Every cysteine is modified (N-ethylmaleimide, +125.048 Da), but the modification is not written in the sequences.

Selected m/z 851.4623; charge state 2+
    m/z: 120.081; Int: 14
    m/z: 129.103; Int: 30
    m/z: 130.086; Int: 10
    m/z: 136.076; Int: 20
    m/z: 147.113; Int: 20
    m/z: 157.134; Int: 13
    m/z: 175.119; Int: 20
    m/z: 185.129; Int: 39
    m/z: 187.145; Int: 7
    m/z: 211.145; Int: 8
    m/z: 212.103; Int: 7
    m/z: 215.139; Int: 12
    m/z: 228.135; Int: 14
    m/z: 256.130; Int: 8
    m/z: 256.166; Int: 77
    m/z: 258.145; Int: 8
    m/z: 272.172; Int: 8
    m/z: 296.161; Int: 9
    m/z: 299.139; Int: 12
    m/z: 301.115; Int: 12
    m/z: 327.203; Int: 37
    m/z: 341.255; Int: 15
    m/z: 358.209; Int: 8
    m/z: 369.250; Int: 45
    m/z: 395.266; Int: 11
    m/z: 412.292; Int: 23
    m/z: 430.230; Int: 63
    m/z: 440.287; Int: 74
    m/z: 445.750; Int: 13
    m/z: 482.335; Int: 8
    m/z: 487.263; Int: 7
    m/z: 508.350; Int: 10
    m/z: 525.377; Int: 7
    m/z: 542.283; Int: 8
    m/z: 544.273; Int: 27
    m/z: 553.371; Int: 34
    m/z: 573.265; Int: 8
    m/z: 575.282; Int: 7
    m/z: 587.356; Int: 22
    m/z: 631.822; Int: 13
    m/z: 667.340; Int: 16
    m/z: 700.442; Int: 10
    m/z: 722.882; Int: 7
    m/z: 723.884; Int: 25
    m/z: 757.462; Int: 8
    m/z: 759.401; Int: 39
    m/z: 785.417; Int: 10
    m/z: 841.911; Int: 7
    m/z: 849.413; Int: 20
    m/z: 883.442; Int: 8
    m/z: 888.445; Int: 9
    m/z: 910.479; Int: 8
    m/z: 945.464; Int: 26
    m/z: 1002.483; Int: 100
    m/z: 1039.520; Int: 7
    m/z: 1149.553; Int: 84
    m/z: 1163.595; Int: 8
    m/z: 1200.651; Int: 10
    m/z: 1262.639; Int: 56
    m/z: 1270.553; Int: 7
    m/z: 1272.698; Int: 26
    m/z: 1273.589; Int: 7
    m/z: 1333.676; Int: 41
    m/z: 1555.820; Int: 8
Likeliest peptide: ALALALFGGESKNPGEK (very strong)
Calculated monoisotopic mass: 1700.9097 Da; Precursor error: +0.2 ppm; Share of listed intensity explained: 73%; Cleavages seen: 12 of 16; Order not fixed by the main ion series: A1-L2, S11-K12, P14-E16
Peak assignments:
- 120.081: imm F
- 129.103: y1-18
- 130.086: y1-17
- 147.113: y1
- 157.134: a2
- 185.129: b2
- 212.103: internal NP
- 256.166: b3
- 258.145: y2-18
- 341.255: a4
- 369.250: b4
- 412.292: a5
- 430.230: y4
- 440.287: b5
- 525.377: a6
- 544.273: y5
- 553.371: b6
- 575.282: y11(2+)
- 631.822: y12(2+)
- 667.340: y13(2+)
- 700.442: b7
- 723.884: y14(2+)
- 757.462: b8
- 759.401: y7
- 888.445: y8
- 945.464: y9
- 1002.483: y10
- 1149.553: y11
- 1262.639: y12
- 1272.698: b13
- 1333.676: y13
- 1555.820: b16

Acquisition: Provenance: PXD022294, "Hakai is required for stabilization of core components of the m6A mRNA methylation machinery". Sample organism: Drosophila melanogaster. Conditions of this sample: strain: S2R+; material: cells; genotype: control knockdown (lacZ dsRNA). Proteolytic enzyme: trypsin. Spectra were acquired by HCD fragmentation; the instrument was Q Exactive Plus.